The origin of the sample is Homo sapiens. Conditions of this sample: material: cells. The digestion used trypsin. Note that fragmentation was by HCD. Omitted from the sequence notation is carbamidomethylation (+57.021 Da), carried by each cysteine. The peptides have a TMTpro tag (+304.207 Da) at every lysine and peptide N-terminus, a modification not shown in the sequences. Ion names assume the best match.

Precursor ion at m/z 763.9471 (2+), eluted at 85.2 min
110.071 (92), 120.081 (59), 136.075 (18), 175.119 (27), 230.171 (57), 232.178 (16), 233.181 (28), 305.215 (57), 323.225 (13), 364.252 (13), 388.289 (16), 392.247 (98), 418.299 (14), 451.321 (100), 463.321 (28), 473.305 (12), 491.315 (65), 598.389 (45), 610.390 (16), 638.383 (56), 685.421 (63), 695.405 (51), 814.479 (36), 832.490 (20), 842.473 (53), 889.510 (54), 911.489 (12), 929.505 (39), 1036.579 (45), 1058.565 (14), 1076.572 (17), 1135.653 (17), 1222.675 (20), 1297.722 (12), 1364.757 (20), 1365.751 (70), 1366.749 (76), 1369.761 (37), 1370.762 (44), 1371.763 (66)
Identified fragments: 451.32 = y1 +K, 598.39 = y2 +F, 685.42 = y3 +S, 832.49 = y4 +F, 889.51 = y5 +G, 1036.58 = y6 +F, 1135.65 = y7 +V, 392.25 = b1 +S, 491.32 = b2 +V, 638.38 = b3 +F, 695.41 = b4 +G, 842.47 = b5 +F, 929.51 = b6 +S, 1076.57 = b7 +F, 814.48 = y4-H2O, 473.31 = b2-H2O, 911.49 = b6-H2O, 1058.57 = b7-H2O, 364.25 = a1, 463.32 = a2, 610.39 = a3, 120.08 = F immonium, 305.22 = tag ion
Likeliest peptide: SVFGFSFK
Probability: 99%
Alternatives: -
Modifications: only the fixed ones | Error: +0.4 ppm | Matched intensity: 61% | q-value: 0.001 | Source protein: Threonine--tRNA ligase 1, cytoplasmic (TARS1, P26639) | Location: 488-495 | Precursor neutral mass: 1525.880 Da | Specificity: one end was not made by the enzyme | Order not fixed by the main ion series: none